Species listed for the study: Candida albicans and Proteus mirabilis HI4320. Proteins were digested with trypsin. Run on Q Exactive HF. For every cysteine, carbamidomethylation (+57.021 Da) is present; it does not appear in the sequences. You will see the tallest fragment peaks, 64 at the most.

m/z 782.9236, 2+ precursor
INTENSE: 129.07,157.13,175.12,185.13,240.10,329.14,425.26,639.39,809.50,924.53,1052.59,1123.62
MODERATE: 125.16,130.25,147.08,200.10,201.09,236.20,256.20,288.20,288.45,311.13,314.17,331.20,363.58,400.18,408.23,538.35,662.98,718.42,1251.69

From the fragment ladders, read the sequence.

A precursor at m/z 782.9236 with charge 2+ means a neutral mass of 1563.833 Da.

y series from the C-terminal end, starting value H2O + H+ (19.018):
y1 175.12: +156.10 = R
y2 288.20: +113.08 = L/I
y3 425.26: +137.06 = H
y4 538.35: +113.09 = L/I
y5 639.39: +101.04 = T
y7 809.50: +170.11 = a gap that could be A + V, or G + L/I
y8 924.53: +115.03 = D
y? 1052.59: +128.06 = a gap that could be Q, or A + G
y? 1123.62: +71.03 = A
y? 1251.69: +128.07 = Q
Step from the last y ion to MH+: 313.15 = a stretch of undetermined residues

Take a proton (1.007) as the start and read the b series from the N-terminus:
b2 185.13: +184.12 = a gap that could be A + L/I
b3 314.17: +129.04 = E

These steps get as far as <gap 184.12>EQA<gap 128.06>D<gap 170.11>TLHLR, leaving the gaps open. I and L are not distinguished.

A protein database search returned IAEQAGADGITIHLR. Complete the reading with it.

184.12 Da is IA, whose residues add up to 184.121.
128.06 Da is GA, whose residues add up to 128.059.
170.11 Da is GI, whose residues add up to 170.106.
Its calculated mass is 1563.837 Da, and the precursor gives 1563.833.

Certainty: 0.99
Fragment ions: 175.12 = y1, 288.20 = y2, 425.26 = y3, 538.35 = y4, 639.39 = y5, 809.50 = y7, 924.53 = y8, 1052.59 = y10, 1123.62 = y11, 1251.69 = y12, 185.13 = b2, 314.17 = b3, 408.23 = y3-NH3, 157.13 = a2, 129.07 = int. AG, 200.10 = int. QA, 201.09 = int. AE, 311.13 = int. AEQ-H2O, 329.14 = int. AEQ, 400.18 = int. AEQA